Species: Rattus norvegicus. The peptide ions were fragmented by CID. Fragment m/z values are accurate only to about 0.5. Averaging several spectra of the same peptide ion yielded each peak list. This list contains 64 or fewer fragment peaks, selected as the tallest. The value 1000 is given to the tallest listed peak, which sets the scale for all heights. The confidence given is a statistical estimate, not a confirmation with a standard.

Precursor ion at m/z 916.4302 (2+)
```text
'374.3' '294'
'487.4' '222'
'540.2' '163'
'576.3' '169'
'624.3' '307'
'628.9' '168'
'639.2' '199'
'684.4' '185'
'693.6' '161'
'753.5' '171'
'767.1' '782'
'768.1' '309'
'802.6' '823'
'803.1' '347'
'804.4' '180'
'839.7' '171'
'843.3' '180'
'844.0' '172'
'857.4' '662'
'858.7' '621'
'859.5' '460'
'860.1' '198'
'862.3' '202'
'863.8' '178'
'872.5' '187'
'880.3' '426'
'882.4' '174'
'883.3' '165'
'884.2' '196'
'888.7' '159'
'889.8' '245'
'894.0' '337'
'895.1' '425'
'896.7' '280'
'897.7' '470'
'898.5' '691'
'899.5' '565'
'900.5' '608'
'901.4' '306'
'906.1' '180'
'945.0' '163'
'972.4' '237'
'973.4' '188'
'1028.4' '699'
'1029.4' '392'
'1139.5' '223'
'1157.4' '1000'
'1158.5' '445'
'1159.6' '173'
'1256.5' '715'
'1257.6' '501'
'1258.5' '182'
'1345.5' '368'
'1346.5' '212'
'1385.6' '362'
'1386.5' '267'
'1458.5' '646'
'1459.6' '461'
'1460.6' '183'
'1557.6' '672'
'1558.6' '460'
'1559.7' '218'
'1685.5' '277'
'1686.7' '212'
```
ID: DIAFEVEDC[+57.0215]EHIVQK
Assignment confidence: very high, 99%
Alternative assignments: -
Formula: C79H122N20O28S
Calculated monoisotopic mass: 1830.8458 Da
Matched intensity: 52%
Backbone bonds with an ion: 13 of 14
What each peak is: 374.3 is y_3, 487.4 is y_4, 576.3 is b_5, 624.3 is y_5, 628.9 is y_10(2+), 684.4 is y_11-H2O(2+), 753.5 is y_6, 767.1 is y_12(2+), 802.6 is y_13(2+), 804.4 is b_7, 843.3 is b_14(2+), 858.7 is y_14(2+), 1028.4 is y_8, 1029.4 is y_8+i, 1139.5 is y_9-H2O, 1157.4 is y_9, 1158.5 is y_9+i, 1256.5 is y_10, 1257.6 is y_10+i, 1345.5 is b_11, 1346.5 is b_11+i, 1385.6 is y_11, 1386.5 is y_11+i, 1458.5 is b_12, 1459.6 is b_12+i, 1557.6 is b_13, 1558.6 is b_13+i